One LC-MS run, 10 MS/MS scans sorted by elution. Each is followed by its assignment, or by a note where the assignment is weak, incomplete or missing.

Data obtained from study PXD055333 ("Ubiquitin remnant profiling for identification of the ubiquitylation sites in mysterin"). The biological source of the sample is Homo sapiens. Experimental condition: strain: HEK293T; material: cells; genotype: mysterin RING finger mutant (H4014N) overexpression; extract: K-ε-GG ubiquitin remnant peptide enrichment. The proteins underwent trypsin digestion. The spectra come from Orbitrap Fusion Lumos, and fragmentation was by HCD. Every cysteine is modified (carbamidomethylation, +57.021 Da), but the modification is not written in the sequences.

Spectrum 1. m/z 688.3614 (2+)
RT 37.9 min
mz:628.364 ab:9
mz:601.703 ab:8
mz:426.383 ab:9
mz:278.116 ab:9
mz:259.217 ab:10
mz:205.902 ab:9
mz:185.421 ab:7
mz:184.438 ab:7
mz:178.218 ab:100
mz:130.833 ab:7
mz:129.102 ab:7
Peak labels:
628.364 → b4
129.102 → y1-H2O
Best candidate: KAWK[GG]MQGVGEK
Confidence in the match: 35%
Also possible: K[GG]AWKMQGVGEK 20%
The doubt is over which residue is modified.

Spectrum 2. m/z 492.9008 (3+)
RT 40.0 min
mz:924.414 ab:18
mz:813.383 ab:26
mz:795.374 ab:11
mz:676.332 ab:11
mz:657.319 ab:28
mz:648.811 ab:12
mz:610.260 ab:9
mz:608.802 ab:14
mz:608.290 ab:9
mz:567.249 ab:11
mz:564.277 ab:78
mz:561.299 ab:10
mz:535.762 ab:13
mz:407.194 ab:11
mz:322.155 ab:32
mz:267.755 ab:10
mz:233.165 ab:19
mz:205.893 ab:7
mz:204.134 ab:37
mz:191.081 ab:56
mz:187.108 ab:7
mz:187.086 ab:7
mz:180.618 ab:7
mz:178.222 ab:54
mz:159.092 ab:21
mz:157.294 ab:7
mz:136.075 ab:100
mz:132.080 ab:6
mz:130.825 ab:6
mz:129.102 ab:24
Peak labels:
129.102 → b2^2+ +KK
813.383 → b6
407.194 → b6^2+
795.374 → b6-H2O
Best candidate: KKHVCCDCK[GG]K
Confidence in the match: 50%
Also possible: KKHVCCDCKK[GG] 5%
The doubt is over which residue is modified.

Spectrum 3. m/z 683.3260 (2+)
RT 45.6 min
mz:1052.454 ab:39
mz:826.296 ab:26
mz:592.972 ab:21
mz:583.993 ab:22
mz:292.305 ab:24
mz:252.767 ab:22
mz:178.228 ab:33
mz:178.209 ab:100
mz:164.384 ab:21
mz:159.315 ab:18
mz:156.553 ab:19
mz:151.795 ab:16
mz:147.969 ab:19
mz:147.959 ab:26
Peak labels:
826.296 → y6
1052.454 → y8 +LL
Best candidate: K[GG]ALLMCEACR
Confidence in the match: 60%

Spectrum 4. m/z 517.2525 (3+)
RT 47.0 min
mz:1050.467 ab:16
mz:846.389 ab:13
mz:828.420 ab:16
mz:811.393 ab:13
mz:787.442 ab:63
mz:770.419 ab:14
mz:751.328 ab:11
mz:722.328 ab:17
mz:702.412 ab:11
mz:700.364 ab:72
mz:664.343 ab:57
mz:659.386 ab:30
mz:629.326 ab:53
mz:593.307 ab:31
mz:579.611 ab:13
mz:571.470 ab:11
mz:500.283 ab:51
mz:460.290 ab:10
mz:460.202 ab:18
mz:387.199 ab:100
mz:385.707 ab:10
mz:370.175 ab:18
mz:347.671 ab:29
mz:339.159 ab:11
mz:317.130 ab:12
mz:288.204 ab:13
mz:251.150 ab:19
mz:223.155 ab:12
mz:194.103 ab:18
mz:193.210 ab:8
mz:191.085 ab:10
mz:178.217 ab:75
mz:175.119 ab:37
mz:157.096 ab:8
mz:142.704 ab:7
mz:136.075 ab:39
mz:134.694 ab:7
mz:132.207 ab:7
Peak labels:
175.119 → y1 +R
387.199 → y3 +PD
194.103 → y3^2+
500.283 → y4 +I
629.326 → y5 +E
700.364 → y6 +A
828.420 → y7 +Q
157.096 → b2 +VG
317.130 → b3 +C
722.328 → b5 +K[GG]Y
1050.467 → b8 +QAE
370.175 → y3-NH3
811.393 → y7-NH3
136.075 → immonium Y
Best candidate: VGCK[GG]YQAEIPDR
Confidence in the match: 99%

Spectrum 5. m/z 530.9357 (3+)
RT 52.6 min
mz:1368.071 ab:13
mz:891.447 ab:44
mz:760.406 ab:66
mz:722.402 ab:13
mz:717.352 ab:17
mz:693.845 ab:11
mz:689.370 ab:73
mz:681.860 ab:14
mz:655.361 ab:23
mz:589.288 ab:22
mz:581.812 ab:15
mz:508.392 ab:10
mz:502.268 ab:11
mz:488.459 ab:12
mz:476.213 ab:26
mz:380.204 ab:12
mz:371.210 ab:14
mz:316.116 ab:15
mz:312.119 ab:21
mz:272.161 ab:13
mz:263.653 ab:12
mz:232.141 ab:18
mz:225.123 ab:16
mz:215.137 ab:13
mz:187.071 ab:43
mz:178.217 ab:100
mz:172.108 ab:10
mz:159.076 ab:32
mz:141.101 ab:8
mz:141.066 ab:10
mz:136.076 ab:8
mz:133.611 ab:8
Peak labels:
689.370 → y5
760.406 → y6 +A
891.447 → y7 +M
581.812 → y10^2+ +TGL
187.071 → b2 +GE
316.116 → b3 +E
159.076 → a2
272.161 → int. LTG
Best candidate: GEELTGLMAGSQK[GG]R
Confidence in the match: 90%

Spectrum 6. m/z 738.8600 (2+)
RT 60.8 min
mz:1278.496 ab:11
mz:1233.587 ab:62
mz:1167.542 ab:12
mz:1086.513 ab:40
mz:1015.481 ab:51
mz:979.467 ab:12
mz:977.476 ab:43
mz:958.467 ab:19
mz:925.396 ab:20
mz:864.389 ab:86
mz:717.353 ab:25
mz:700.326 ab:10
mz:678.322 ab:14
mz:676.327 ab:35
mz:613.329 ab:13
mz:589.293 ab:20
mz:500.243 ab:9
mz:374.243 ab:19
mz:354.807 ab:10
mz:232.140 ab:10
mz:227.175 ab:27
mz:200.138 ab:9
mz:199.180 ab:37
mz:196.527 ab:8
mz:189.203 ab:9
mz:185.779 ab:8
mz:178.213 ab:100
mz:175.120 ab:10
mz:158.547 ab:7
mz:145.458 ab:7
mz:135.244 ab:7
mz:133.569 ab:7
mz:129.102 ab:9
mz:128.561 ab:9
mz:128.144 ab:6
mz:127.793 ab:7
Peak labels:
175.120 → y1 +R
676.327 → y5
864.389 → y7 +GM
977.476 → y8 +L
500.243 → b4
613.329 → b5 +L
Best candidate: ADAK[GG]LGMPMCLR
Confidence in the match: 90%

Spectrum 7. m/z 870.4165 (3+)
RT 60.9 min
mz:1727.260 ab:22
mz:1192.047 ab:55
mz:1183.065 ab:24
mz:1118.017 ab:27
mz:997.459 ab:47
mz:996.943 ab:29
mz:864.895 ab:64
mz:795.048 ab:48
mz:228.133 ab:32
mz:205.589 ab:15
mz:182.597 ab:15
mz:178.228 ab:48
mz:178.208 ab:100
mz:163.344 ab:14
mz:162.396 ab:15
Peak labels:
864.895 → y16^2+
996.943 → y18^2+ +TY
1118.017 → y19^2+ +K[GG]
228.133 → b2 +VQ
1183.065 → y20-NH3^2+
Best candidate: VQFK[GG]TYPGVMHSSCPQEMAAVK
Confidence in the match: 60%

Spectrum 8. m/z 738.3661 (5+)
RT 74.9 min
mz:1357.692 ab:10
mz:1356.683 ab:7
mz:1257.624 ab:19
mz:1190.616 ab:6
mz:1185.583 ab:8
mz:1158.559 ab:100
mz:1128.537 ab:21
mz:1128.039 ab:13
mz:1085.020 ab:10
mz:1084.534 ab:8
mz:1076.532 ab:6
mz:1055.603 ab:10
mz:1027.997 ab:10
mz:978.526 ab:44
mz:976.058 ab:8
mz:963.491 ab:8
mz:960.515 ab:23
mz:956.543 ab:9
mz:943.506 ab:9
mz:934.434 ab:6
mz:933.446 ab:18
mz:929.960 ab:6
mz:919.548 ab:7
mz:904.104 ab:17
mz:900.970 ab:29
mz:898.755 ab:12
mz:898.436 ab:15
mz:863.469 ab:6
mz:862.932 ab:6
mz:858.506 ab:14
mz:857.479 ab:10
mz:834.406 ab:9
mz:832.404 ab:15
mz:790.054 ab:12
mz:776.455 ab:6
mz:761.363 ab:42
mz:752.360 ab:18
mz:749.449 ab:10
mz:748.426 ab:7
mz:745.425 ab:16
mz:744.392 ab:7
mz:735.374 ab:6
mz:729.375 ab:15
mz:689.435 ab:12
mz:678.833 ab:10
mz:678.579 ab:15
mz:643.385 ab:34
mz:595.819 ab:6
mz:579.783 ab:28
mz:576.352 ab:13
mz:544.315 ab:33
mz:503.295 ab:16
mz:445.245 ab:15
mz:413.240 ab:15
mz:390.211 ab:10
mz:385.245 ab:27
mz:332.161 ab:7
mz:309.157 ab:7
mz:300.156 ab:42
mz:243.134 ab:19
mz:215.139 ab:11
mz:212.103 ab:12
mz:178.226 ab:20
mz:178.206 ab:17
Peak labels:
390.211 → y3 +SQR
503.295 → y4 +L
745.425 → y5 +K[GG]
858.506 → y6 +L
862.932 → y13^2+
1084.534 → y17^2+
1128.039 → y18^2+ +S
752.360 → y18^3+
790.054 → y19^3+ +L
904.104 → y22^3+ +PNM
576.352 → b6
689.435 → b7 +L
776.455 → b8 +S
978.526 → b10 +SD
960.515 → b10-H2O
1128.537 → y18^2+ isotope
Best candidate: KPGPPVLSSDPNMLSNEEAGHHFEQMLK[GG]LSQR
Confidence in the match: 90%

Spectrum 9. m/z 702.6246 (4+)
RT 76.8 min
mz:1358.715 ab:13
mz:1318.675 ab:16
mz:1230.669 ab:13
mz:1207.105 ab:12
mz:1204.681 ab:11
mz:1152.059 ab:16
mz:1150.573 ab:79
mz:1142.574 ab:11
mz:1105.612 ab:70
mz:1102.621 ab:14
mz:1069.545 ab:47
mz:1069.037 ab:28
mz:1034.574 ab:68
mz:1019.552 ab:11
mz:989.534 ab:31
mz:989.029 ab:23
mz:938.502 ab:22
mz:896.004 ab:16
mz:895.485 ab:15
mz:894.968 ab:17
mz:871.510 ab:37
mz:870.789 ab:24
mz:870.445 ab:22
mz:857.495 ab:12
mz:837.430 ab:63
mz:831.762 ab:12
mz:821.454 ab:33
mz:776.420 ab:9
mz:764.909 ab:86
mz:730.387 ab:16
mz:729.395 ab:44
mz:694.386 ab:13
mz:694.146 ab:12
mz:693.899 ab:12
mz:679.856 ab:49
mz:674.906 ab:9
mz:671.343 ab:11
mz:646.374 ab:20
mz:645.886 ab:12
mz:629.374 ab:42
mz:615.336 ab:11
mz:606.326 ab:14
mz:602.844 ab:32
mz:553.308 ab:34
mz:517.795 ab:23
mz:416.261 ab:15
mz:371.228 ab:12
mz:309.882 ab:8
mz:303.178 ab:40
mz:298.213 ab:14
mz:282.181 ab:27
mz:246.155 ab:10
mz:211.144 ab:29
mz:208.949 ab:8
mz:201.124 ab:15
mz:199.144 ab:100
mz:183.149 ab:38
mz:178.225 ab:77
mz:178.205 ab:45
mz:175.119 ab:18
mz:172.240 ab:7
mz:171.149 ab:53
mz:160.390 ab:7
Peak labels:
175.119 → y1 +R
246.155 → y2 +A
857.495 → y6
615.336 → y9^2+ +EDK
1358.715 → y10 +E
679.856 → y10^2+
729.395 → y11^2+ +V
764.909 → y12^2+ +A
821.454 → y13^2+ +L
894.968 → y14^2+ +F
938.502 → y15^2+ +S
989.029 → y16^2+ +T
1069.037 → y17^2+ +C
1150.573 → y18^2+ +Y
1207.105 → y19^2+ +I
837.430 → y20^3+ +P
870.445 → y21^3+ +V
199.144 → b2 +VV
298.213 → b3 +V
606.326 → y9-H2O^2+
671.343 → y10-NH3^2+
171.149 → a2
183.149 → int. PI-CO
211.144 → int. PI
989.534 → y16^2+ isotope
1069.545 → y17^2+ isotope
Best candidate: VVVPIYCTSFLAVEEDKQQK[GG]IAR
Confidence in the match: 85%
Also possible: VVVPIYCTSFLAVEEDK[GG]QQKIAR 10%
The doubt is over which residue is modified.

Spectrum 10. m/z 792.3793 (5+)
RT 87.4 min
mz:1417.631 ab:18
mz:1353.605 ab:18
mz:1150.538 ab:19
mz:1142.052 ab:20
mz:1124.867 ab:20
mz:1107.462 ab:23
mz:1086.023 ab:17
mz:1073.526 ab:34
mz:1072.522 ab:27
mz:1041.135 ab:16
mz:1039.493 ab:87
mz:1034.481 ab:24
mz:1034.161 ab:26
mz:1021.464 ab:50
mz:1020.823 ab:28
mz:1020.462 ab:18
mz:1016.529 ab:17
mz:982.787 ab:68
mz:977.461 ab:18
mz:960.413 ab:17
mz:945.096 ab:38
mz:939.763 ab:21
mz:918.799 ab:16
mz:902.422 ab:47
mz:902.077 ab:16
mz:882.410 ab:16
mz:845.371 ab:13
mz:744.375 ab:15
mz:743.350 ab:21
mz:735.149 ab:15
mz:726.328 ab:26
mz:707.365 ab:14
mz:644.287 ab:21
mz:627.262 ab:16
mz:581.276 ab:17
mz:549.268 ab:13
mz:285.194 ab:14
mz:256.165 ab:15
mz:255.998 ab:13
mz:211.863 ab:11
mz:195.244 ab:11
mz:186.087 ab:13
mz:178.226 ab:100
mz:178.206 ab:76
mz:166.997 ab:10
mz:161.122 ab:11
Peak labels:
581.276 → y4
845.371 → y6 +YT
960.413 → y7 +D
1107.462 → y8 +F
1021.464 → y15^2+
1142.052 → y17^2+ +LK
902.077 → y20^3+ +CNF
945.096 → y21^3+ +E
982.787 → y22^3+ +I
1020.462 → y23^3+ +I
1039.493 → y24^3+ +G
1072.522 → y25^3+ +V
186.087 → b2 +AN
644.287 → b7
743.350 → b8 +V
627.262 → b7-NH3
726.328 → b8-NH3
882.410 → b10-NH3
256.165 → int. VGV
Best candidate: ANNMGVGVVGIIECNFLKPTHNK[GG]QDFDYTNEYR
Confidence in the match: 85%